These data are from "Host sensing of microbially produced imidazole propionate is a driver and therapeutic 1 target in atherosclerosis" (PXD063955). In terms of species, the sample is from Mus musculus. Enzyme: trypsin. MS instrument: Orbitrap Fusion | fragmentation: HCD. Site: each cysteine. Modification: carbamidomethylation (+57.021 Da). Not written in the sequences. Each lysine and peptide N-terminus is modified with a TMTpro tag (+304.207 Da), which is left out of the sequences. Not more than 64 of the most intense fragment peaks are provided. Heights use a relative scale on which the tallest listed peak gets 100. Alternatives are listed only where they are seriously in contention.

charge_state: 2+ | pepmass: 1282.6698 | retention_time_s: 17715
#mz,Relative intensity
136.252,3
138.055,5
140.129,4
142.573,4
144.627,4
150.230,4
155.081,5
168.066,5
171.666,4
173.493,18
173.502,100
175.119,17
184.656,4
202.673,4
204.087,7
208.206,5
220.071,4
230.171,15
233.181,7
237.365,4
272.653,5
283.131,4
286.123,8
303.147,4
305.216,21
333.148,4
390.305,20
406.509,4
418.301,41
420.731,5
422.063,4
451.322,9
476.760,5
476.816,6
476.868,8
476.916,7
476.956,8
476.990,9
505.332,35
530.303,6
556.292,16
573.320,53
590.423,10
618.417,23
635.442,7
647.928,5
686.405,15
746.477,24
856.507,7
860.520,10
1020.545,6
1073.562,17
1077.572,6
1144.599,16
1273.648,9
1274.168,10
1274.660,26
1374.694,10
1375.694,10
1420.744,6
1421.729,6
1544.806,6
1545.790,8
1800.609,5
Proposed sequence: LSLQNCGLTEAGCGILPGMLR
Reliability: near certain
Modified residues: only the fixed ones
Elemental formula: C102[13C]7H187N29[15N]2O33S3
Theoretical neutral mass: 2563.3245 Da
Cleavages seen: 15 of 20
Species: Mus musculus
Measured neutral mass: 2563.325 Da
Order not shown by the fragments: G12-C13, G14-I15, P17-L20
Assigned peaks:
155.08,internal PG
175.12,y1+
286.12,internal PGM
305.22,whole tag
390.31,a1+
418.30,b1+
505.33,b2+
556.29,y5-NH3+
573.32,y5+
590.42,a3+
618.42,b3+
686.41,y6+
746.48,b4+
856.51,y8+
860.52,b5+
1020.55,b6+
1073.56,y10+
1077.57,b7+
1144.60,y11+
1273.65,y12+
1274.17,precursor-NH3++
1274.66,precursor-NH3++ isotope
1374.69,y13+
1375.69,y13+ isotope
1420.74,b10+
1544.81,y15+